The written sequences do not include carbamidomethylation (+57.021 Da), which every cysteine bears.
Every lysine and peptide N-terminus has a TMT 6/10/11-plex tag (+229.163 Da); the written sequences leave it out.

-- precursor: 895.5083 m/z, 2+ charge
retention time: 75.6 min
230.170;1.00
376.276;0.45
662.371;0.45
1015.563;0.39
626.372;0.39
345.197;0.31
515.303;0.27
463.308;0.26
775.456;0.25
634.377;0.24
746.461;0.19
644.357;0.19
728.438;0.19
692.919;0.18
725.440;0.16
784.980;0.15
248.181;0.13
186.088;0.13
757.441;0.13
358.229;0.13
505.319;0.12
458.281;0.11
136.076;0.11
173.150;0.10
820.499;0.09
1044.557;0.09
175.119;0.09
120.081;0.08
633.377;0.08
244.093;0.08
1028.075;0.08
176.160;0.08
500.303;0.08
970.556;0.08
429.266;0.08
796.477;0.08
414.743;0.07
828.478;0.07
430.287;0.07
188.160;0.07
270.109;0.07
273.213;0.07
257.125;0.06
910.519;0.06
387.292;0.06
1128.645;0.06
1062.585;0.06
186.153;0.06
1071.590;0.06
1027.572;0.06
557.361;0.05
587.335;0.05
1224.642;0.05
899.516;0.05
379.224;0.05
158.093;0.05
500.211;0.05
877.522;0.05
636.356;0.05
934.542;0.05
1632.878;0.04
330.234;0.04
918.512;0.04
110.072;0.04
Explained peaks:
376.276 y1
505.319 y2
633.377 y3
746.461 y4
918.512 y6
1015.563 y7
1128.645 y8
345.197 b1
458.281 b2
515.303 b3
662.371 b4
775.456 b5
1044.557 b8
644.357 b4-H2O
757.441 b5-H2O
430.287 a2
634.377 a4
270.109 PGD internal
120.081 imm(F)
230.170 intact tag
Possible sequences: {"DLGFLPGDLQEK": "99%"}
Modified residues: only the fixed ones | Molecular formula: C76[13C]8H134N16[15N]2O24 | Mass error: -0.4 ppm | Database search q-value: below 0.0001 | Precursor neutral mass: 1789.002 Da | Order taken from the database: G7-D8

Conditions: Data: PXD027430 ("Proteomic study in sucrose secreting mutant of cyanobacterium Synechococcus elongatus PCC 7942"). The sample originates from Synechococcus elongatus PCC 7942 = FACHB-805. Proteomic analysis of a Synechococcus elongatus PCC 7942 strain engineered for inducible sucrose secretion, to see how sucrose export changes the proteome. Samples were TMT-labelled and pooled, so the single run holds several conditions mixed together. Proteolysis was carried out with trypsin. Tandem mass spectra were obtained on Q Exactive HF.